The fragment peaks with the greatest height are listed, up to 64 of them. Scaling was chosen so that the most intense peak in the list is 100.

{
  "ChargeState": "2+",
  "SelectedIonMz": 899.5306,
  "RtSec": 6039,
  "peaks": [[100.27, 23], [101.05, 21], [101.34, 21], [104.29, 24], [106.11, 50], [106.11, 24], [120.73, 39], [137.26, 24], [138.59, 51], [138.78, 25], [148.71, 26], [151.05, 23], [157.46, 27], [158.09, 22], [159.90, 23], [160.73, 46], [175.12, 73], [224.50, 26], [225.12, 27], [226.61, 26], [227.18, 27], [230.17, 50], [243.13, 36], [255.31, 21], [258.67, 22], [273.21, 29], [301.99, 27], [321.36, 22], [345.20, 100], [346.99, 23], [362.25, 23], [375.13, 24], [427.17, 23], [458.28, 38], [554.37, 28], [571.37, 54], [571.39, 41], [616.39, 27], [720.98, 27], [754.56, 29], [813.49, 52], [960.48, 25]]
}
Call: [TMT6plex]-DLILELEGDAVLLR
Est. probability: 90%
Modified residues: a TMT 6/10/11-plex tag on the N-terminus
Elemental formula: C78[13C]4H141N18[15N]O25
Bond coverage: 6 of 13
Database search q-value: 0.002
From protein: GTPase-GDP dissociation stimulator vimar (vimar, A1Z6S7)
Measured neutral mass: 1797.047 Da
Order not fixed by the main ion series: L4-E5, L6-D9, A10-L13
Ion assignments:
| m/z | ion |
|---|---|
| 175.12 | y1 |
| 571.39 | y5 |
| 345.20 | b1 |
| 458.28 | b2 |
| 571.37 | b3 |
| 813.49 | b5 |
| 158.09 | y1-NH3 |
| 554.37 | y5-NH3 |
| 230.17 | whole tag |

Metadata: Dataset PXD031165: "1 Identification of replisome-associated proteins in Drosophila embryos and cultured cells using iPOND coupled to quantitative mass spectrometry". Organism(s): Drosophila melanogaster. Sample details: material: whole embryos; time: 3-5 h after egg laying (post-MZT); extract: iPOND streptavidin pull-down of EdU-labelled nascent chromatin; multiplexed conditions: EdU pulse and thymidine chase replicates. The peptides result from digestion with trypsin. Dissociation method: HCD.